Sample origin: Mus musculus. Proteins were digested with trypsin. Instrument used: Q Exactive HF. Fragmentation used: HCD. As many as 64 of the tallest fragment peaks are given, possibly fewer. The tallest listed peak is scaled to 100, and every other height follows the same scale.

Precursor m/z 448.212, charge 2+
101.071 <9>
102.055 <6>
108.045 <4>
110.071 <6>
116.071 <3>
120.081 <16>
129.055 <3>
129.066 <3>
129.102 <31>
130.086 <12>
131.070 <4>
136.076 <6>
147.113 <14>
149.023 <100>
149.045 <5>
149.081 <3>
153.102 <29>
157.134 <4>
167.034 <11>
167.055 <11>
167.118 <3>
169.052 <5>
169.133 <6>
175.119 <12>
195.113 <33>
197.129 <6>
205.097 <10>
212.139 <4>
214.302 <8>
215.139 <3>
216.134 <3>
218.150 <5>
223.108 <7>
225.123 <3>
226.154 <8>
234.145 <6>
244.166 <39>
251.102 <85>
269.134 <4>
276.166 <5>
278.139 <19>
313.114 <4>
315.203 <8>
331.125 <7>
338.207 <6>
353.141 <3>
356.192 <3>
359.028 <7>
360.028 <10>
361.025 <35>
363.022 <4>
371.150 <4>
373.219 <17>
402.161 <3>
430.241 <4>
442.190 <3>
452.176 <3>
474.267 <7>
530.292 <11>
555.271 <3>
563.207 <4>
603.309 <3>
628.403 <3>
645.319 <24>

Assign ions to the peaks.
y1-H2O 129.102, y1-NH3 130.086, immonium Y 136.076, y1 147.113, y2 218.150, a2 223.108, b2 251.102, y3 315.203, GASD internal 331.125, b6-H2O 563.207, y7 645.319

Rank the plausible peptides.
#1 YSGASDPAK: 0.95